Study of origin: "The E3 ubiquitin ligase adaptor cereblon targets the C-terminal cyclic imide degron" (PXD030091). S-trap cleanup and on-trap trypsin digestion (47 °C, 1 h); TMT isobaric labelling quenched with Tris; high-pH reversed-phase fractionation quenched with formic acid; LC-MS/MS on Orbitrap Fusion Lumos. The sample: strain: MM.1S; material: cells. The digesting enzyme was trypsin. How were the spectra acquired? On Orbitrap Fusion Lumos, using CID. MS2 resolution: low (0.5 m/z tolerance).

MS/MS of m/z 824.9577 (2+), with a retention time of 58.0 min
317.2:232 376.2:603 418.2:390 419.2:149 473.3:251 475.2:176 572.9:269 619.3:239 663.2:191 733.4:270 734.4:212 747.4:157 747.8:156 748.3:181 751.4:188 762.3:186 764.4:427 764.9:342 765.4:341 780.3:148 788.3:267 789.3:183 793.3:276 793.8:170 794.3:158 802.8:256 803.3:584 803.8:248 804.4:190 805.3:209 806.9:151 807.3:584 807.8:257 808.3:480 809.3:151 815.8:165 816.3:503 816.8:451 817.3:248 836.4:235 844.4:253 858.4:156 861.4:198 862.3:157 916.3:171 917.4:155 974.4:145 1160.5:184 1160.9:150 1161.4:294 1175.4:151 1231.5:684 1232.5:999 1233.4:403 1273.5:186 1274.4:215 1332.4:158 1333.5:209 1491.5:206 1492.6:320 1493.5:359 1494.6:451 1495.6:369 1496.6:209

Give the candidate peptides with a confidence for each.
[TMT6plex]-STPC[Carbamidomethyl]IQNGSVK[TMT6plex], very high

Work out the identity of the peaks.
317.2 b1
376.2 y1
418.2 b2
419.2 b2 isotope
475.2 y2
619.3 y4
733.4 y5
788.3 b5
816.3 precursor-H2O²⁺
816.8 precursor-NH3²⁺
844.4 y6-NH3
861.4 y6
916.3 b6
974.4 y7
1231.5 y9
1273.5 b10

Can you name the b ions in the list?
b1, b2, b5, b6 and b10.